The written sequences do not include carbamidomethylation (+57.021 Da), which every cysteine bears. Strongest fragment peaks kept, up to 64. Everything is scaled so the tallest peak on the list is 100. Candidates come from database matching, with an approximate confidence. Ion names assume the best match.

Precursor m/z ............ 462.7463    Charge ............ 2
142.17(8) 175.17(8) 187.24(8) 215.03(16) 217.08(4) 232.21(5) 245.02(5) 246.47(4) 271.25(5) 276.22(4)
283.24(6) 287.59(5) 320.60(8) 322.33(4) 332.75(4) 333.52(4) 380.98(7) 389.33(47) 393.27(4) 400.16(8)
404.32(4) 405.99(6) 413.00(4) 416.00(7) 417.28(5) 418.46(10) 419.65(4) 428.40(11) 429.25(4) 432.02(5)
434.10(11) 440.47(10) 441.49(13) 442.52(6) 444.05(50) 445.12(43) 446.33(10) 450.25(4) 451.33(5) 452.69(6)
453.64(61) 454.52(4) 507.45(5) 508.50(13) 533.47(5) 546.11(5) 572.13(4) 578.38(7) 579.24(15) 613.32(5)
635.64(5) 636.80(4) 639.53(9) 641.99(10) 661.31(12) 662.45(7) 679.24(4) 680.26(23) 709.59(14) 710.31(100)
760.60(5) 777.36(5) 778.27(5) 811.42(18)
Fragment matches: y3 +FVK (393.27); y5 +AN(deam) (579.24); y6 +M (710.31); y7 +T (811.42); b2 +IT (215.03); b4 +MA (417.28); b6 +N(deam)F (679.24); b7 +V (778.27); b6-H2O (661.31); a2 (187.24); precursor-H2O(2+) (453.64); b6-H2O isotope (662.45)
Rank 1: ITMAN(deam)FVK
Match confidence: 0.98
Modified residues: deamidation on N5
Chemical formula: C42H69N9O12S
Mass error: -0.6 ppm
Share of listed intensity explained: 35%
Cleavages seen: 7 of 7
Observed mass: 923.478 Da
Stretches of unproven order: none

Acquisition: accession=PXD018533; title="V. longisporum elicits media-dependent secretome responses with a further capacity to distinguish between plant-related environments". The sample was taken from Verticillium longisporum. Sample details: strain: Vl43; material: culture supernatant (exoproteome); medium: simulated xylem medium; time: 4 days in test medium after 4 days pre-culture. Proteins were cut into peptides with trypsin. Mass spectrometer: LTQ Orbitrap Velos. Fragmentation method: CID. The fragment scans are low resolution (about ±0.5 m/z).